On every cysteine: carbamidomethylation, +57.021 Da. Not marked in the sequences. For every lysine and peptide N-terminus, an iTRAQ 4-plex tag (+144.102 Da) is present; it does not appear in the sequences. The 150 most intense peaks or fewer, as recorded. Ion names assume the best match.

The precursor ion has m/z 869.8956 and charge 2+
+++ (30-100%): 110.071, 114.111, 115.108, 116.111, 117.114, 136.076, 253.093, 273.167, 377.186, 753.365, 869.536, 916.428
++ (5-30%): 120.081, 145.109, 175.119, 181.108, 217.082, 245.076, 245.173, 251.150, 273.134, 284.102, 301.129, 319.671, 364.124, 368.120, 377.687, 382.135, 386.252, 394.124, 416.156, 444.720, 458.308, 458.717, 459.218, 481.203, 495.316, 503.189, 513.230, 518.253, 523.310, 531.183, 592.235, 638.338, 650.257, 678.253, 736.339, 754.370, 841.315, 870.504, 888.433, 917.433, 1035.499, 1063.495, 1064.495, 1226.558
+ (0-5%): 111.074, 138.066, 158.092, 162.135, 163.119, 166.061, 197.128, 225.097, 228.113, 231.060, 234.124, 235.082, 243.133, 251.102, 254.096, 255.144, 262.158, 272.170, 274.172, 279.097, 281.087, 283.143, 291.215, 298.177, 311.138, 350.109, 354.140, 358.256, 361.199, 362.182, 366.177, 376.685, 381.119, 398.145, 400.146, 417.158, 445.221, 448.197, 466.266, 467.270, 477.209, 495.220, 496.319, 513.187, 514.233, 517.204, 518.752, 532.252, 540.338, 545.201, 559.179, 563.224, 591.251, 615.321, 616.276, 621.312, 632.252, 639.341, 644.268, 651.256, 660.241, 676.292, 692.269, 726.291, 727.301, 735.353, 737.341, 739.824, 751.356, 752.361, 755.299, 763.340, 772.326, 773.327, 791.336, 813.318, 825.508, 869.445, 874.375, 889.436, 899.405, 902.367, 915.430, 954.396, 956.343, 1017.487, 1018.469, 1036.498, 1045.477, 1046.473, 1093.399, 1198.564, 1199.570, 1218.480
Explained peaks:
* 513.230 = y4
* 676.292 = y5
* 273.167 = b1
* 386.252 = b2
* 523.310 = b3
* 638.338 = b4
* 753.365 = b5
* 916.428 = b6
* 458.717 = b6++
* 1063.495 = b7
* 532.252 = b7++
* 1226.558 = b8
* 739.824 = b10++
* 243.133 = y2-H2O
* 495.220 = y4-H2O
* 621.312 = b4-NH3
* 735.353 = b5-H2O
* 736.339 = b5-NH3
* 899.405 = b6-NH3
* 1045.477 = b7-H2O
* 1046.473 = b7-NH3
* 245.173 = a1
* 358.256 = a2
* 495.316 = a3
* 888.433 = a6
* 1035.499 = a7
* 1198.564 = a8
* 217.082 = DE-CO internal
* 225.097 = HD-CO internal
* 231.060 = DD internal
* 245.076 = DE internal
* 251.102 = DY-CO internal
* 251.150 = LH internal
* 253.093 = HD internal
* 273.134 = YH-CO internal
* 279.097 = DY internal
* 283.143 = YF-CO internal
* 301.129 = YH internal
* 311.138 = YF internal
* 364.124 = HDE-H2O internal
* 366.177 = LHD internal
* 368.120 = HDD internal
* 382.135 = HDE internal
* 394.124 = DDY internal
* 416.156 = YHD internal
* 448.197 = FYH internal
* 481.203 = LHDD internal
* 531.183 = HDDY internal
* 545.201 = YHDE internal
* 563.224 = FYHD internal
* 110.071 = immonium H
* 120.081 = immonium F
* 136.076 = immonium Y
* 145.109 = tag ion
* 114.111 = reporter ion
* 115.108 = reporter ion
* 116.111 = reporter ion
* 117.114 = reporter ion
* 111.074 = immonium H 13C
* 254.096 = HD internal 13C
* 274.172 = b1 13C
* 417.158 = YHD internal 13C
* 459.218 = b6++ 13C
* 496.319 = a3 13C
* 514.233 = y4 13C
* 639.341 = b4 13C
* 737.341 = b5-NH3 13C
* 754.370 = b5 13C
* 889.436 = a6 13C
* 917.433 = b6 13C
* 1036.498 = a7 13C
* 1064.495 = b7 13C
* 1199.570 = a8 13C
Putative peptide: QLHDDYFYHDEL
Confidence in the match: 99%
Also possible: none found
PTMs: only the fixed ones; Theoretical neutral mass: 1737.7756 Da; Share of listed intensity explained: 71%; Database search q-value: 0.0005; Residues the ladder does not order: H9-D10, E11-L12

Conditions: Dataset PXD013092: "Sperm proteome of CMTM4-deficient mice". Species sampled: Mus musculus. Sample details: material: sperm; itraq mix: Cmtm4 knockout and wild type. Proteolysis was carried out with trypsin. Data acquired on Q Exactive.